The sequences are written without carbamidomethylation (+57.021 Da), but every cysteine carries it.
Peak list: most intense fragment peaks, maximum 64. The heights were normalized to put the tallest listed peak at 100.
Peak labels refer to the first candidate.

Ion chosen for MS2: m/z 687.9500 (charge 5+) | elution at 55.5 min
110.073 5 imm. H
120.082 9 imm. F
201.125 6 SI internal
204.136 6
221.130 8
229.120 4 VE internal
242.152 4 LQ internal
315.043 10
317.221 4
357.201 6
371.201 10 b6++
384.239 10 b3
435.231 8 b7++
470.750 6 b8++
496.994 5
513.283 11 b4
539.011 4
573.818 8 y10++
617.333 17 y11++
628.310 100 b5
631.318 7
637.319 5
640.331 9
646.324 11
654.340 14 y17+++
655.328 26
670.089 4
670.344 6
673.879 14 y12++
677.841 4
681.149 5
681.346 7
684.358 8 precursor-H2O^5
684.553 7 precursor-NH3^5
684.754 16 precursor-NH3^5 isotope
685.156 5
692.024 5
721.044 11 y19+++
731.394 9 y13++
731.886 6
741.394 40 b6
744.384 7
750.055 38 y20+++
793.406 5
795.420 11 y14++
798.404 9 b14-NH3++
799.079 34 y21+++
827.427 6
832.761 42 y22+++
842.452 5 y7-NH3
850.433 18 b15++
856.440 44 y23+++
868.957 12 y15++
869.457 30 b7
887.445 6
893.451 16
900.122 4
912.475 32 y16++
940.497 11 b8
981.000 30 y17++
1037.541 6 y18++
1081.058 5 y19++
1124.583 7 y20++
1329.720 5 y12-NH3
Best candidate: RQVEDLQATFSSIHSFQDLSSSILAQSRER
Confidence: secure, 99%
Not ruled out: nothing close
Modifications: none; Theoretical neutral mass: 3434.7179 Da; Mass error: -1.2 ppm; Matched intensity: 78%; Cleavages seen: 18 of 29; Source protein: Perilipin-3 (PLIN3, O60664); Protein positions: 364-393; Protein's organism: Homo sapiens

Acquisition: Species of origin: Homo sapiens. Digestion of the proteins employed trypsin. Tandem mass spectra were obtained by HCD.